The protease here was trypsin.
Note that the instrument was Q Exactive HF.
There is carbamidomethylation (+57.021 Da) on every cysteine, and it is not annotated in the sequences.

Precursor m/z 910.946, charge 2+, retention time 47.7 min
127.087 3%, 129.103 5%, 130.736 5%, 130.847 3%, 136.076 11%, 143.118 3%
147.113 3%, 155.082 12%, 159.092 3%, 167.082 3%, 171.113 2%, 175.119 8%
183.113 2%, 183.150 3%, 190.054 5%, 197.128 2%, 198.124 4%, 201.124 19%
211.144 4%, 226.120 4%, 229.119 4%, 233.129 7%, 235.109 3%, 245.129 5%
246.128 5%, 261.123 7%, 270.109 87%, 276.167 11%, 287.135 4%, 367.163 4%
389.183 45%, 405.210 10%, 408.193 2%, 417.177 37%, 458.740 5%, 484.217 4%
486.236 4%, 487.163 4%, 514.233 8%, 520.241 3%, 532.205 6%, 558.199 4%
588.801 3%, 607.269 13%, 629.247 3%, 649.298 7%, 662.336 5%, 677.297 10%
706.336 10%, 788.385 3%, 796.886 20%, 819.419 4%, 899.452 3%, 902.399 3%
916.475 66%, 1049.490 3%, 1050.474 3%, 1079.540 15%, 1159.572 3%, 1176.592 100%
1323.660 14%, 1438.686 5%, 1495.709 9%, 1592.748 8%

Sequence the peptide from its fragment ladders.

The precursor at m/z 910.946 with charge 2+ has a neutral mass of 1819.877 Da.

y ladder (C-terminus first), start = water + proton (19.018):
y1 175.119: +156.101 = R
y2 276.167: +101.048 = T
y3 405.210: +129.043 = E
y4 520.241: +115.031 = D
y5 607.269: +87.028 = S
y6 706.336: +99.067 = V
y7 819.419: +113.083 = L/I
y8 916.475: +97.056 = P
y9 1079.540: +163.065 = Y
y10 1176.592: +97.052 = P
y11 1323.660: +147.068 = F
y12 1438.686: +115.026 = D
y13 1495.709: +57.023 = G
y14 1592.748: +97.039 = P
Last y ion to MH+: 228.14 = an unread stretch

That gives [gap 228.14]PGDFPYPLVSDETR; these steps do not settle the rest. Each L may be isoleucine.

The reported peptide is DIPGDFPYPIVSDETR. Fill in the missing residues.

DI weighs 228.111, for the gap of 228.14.
Calculated mass 1819.863 Da; observed 1819.877 Da.

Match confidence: almost certain
Annotated peaks:
m/z 175.119: y1+ +R
m/z 276.167: y2+ +T
m/z 405.210: y3+ +E
m/z 520.241: y4+ +D
m/z 607.269: y5+ +S
m/z 706.336: y6+ +V
m/z 819.419: y7+ +I
m/z 916.475: y8+ +P
m/z 458.740: y8++
m/z 1079.540: y9+ +Y
m/z 1176.592: y10+ +P
m/z 588.801: y10++
m/z 1323.660: y11+ +F
m/z 662.336: y11++
m/z 1438.686: y12+ +D
m/z 1495.709: y13+ +G
m/z 1592.748: y14+ +P
m/z 796.886: y14++
m/z 229.119: b2+ +DI
m/z 899.452: y8-NH3+
m/z 1159.572: y10-NH3+
m/z 201.124: a2+
m/z 127.087: internal-PG-CO
m/z 155.082: internal-PG
m/z 183.150: internal-IP-CO
m/z 211.144: internal-IP
m/z 233.129: internal-PY-CO
m/z 245.129: internal-FP
m/z 261.123: internal-PY
m/z 270.109: internal-PGD
m/z 408.193: internal-FPY
m/z 417.177: internal-PGDF
m/z 514.233: internal-PGDFP
m/z 677.297: internal-PGDFPY
m/z 136.076: Y immonium